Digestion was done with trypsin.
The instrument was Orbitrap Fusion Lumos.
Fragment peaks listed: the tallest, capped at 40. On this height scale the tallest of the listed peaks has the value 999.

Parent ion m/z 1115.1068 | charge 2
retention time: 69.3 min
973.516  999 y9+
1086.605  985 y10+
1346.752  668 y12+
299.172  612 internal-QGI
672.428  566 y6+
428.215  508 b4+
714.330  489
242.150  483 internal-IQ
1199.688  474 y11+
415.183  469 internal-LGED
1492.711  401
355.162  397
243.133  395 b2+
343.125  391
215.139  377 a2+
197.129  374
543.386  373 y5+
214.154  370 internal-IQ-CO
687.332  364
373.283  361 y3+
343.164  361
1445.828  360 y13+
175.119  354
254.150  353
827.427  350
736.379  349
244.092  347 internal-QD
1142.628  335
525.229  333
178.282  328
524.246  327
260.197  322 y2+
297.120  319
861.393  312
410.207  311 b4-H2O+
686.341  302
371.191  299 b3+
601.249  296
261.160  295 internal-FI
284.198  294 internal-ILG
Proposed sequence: LEQGIQDVFILGEDEGLILK
Estimated probability: 0.99
Lower-ranked matches: none
PTMs: none | Precursor mass error: +2.3 ppm | Backbone bonds with an ion: 12 of 19 | Residues the ladder does not order: L1-E2, I5-D7, G12-D14, G16-L17, L19-K20